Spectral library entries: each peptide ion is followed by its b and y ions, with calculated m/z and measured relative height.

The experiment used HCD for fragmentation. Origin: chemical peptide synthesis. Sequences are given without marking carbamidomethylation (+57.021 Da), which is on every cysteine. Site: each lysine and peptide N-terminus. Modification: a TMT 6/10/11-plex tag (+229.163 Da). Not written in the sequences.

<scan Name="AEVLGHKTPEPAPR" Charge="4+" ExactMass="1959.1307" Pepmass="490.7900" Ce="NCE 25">
<m_z>175.119 333.682 398.585 418.745 421.245 430.250 432.268 440.262 507.633 510.970 529.318 562.835 596.014 597.374 631.364 642.402 647.898 659.875 666.357 699.424 767.405</m_z>
<abundance>11 11 39 17 11 6 100 50 50 6 17 28 11 6 11 6 17 17 61 17 11</abundance>
<ion>"y1" "y6²⁺" "b7³⁺" "b6²⁺" "y9³⁺" "b2" "b8³⁺" "y4" "b10³⁺" "y12³⁺" "b3" "y8²⁺" "b13³⁺" "b7²⁺" "y9²⁺" "b4" "b8²⁺" "y10²⁺" "y6" "b5" "y7"</ion>
</scan>

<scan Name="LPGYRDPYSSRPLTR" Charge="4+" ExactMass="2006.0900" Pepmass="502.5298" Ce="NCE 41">
<m_z>175.119 243.655 276.167 321.706 343.254 359.533 389.251 408.750 440.307 466.264 486.303 490.270 497.328 504.264 507.939 514.790 523.271 538.796 540.289 555.622 596.309 611.667 639.838 660.392 674.360 683.354 816.469 832.929</m_z>
<abundance>43 6 8 2 57 1 10 18 3 56 56 11 37 1 5 12 1 100 4 11 13 2 4 9 5 5 2 2</abundance>
<ion>"y1" "y4²⁺" "y2" "y5²⁺" "b1" "y9³⁺" "y3" "b5²⁺" "b2" "b6²⁺" "y4" "y8²⁺" "b3" "y12³⁺" "b11³⁺" "b7²⁺" "y13³⁺" "y9²⁺" "b12³⁺" "y14³⁺" "y10²⁺" "b14³⁺" "b9²⁺" "b4" "y11²⁺" "b10²⁺" "y7" "y14²⁺"</ion>
</scan>

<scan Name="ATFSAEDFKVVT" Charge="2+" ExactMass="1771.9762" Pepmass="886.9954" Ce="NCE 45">
<m_z>301.207 402.255 549.323 636.355 675.460 707.393 728.398 822.529 836.435 951.462 1098.531</m_z>
<abundance>100 54 23 26 5 11 5 3 10 38 6</abundance>
<ion>"b1" "b2" "b3" "b4" "y4" "b5" "b9²⁺" "y5" "b6" "b7" "b8"</ion>
</scan>

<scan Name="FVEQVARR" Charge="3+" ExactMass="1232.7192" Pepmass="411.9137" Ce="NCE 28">
<m_z>175.119 201.632 251.166 315.196 331.220 377.239 379.717 402.257 429.251 476.307 501.326 530.311 605.350 629.384 733.408 832.477</m_z>
<abundance>45 5 7 100 4 29 6 23 11 47 10 37 55 2 20 3</abundance>
<ion>"y1" "y3²⁺" "y4²⁺" "y5²⁺" "y2" "b1" "y6²⁺" "y3" "y7²⁺" "b2" "y4" "b7²⁺" "b3" "y5" "b4" "b5"</ion>
</scan>

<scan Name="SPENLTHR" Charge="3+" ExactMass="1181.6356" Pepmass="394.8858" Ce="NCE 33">
<m_z>156.593 175.119 207.116 263.658 312.178 317.202 413.226 526.310 543.298 640.353 657.341 770.425 871.472</m_z>
<abundance>8 41 10 4 40 100 71 21 53 18 50 5 2</abundance>
<ion>"y2²⁺" "y1" "y3²⁺" "y4²⁺" "y2" "b1" "y3" "y4" "b3" "y5" "b4" "b5" "b6"</ion>
</scan>

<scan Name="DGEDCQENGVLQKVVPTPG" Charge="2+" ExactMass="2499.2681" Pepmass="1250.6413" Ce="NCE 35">
<m_z>173.092 274.140 345.197 371.193 402.219 470.261 531.261 646.288 806.319 926.587 934.377 966.480 1016.015 1054.646 1063.420 1065.549 1164.599 1177.463 1234.484 1333.553 1446.637 1574.695</m_z>
<abundance>47 5 25 7 4 5 11 54 6 4 10 98 100 4 11 81 8 8 9 12 7 5</abundance>
<ion>"y2" "y3" "b1" "y4" "b2" "y5" "b3" "b4" "b5" "y7" "b6" "b13²⁺" "b14²⁺" "y8" "b7" "b15²⁺" "b17²⁺" "b8" "b9" "b10" "b11" "b12"</ion>
</scan>

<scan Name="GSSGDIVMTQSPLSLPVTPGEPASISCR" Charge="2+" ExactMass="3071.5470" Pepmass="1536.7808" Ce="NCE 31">
<m_z>175.119 422.182 622.298 633.304 746.388 790.388 845.457 976.497 1073.504 1077.545 1174.552 1205.603 1292.635 1370.673 1483.757 1502.772 1570.789 1589.804 1702.888 1780.926 1867.958 1899.010 1996.017</m_z>
<abundance>2 4 4 34 16 32 31 25 61 12 25 22 33 100 9 10 9 13 25 18 8 7 3</abundance>
<ion>"y1" "y3" "y5" "b5" "b6" "y7" "b7" "b8" "y10" "b9" "y11" "b10" "b11" "y13" "y14" "b13" "y15" "b14" "b15" "y17" "y18" "b17" "y19"</ion>
</scan>

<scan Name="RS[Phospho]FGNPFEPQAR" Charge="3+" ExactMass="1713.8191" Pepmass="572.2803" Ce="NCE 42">
<m_z>175.119 193.639 236.137 246.156 277.138 350.673 374.215 379.183 386.271 422.719 436.205 471.267 484.731 558.265 600.310 622.787 747.378 844.431 871.402 958.474 1015.496 1162.564</m_z>
<abundance>31 18 6 7 17 1 8 6 9 8 41 100 5 3 24 3 18 29 2 2 2 2</abundance>
<ion>"y1" "b1²⁺" "y4²⁺" "y2" "b2²⁺" "b3²⁺" "y3" "b4²⁺" "b1" "y7²⁺" "b5²⁺" "y4" "b6²⁺" "b7²⁺" "y5" "b8²⁺" "y6" "y7" "b5" "y8" "y9" "y10"</ion>
</scan>

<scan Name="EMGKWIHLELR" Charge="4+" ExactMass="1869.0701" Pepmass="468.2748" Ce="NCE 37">
<m_z>175.119 288.203 334.198 359.213 417.246 447.590 452.770 490.253 504.629 528.299 530.330 545.810 602.352 667.389 670.881 690.919 756.440 780.473 904.533 966.552</m_z>
<abundance>18 36 19 8 23 4 100 3 1 2 53 85 41 40 4 2 2 5 1 2</abundance>
<ion>"y1" "y2" "y5²⁺" "b1" "y3" "b7³⁺" "b4²⁺" "b2" "y10³⁺" "b9³⁺" "y4" "b5²⁺" "b6²⁺" "y5" "b7²⁺" "y9²⁺" "y10²⁺" "y6" "b4" "y7"</ion>
</scan>